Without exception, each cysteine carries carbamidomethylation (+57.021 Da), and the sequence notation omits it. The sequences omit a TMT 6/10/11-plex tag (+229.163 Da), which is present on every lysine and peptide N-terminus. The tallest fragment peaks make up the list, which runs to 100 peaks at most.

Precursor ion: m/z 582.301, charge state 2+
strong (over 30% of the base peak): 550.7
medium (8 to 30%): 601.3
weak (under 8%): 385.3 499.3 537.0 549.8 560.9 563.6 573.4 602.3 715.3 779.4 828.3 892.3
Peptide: M(+15.99)ADSEIPR (0.90)
PTMs: oxidation on M1; Monoisotopic mass: 1162.5855 Da; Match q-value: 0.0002; Neutral mass: 1162.587 Da
Marked peaks: y3 at 385.3, prec-H2O++ at 573.4, y5 at 601.3, y5 isotope at 602.3, b5 at 779.4

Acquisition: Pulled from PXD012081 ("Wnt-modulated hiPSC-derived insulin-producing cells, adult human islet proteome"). Sample: Homo sapiens. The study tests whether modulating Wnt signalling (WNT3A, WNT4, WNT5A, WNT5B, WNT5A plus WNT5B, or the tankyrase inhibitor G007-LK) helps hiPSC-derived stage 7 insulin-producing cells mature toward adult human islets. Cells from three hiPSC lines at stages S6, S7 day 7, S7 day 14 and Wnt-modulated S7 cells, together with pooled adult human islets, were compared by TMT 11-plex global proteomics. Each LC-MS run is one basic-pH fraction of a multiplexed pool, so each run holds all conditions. Sample conditions: run type: fraction series; material: hiPSC-derived pancreatic endocrine cells and adult pancreatic islets (mixed in TMT pool); extract: basic pH reversed-phase peptide fraction. Protease used: trypsin. Run on Orbitrap Fusion, fragmented with CID. MS2 resolution: low (0.5 m/z tolerance).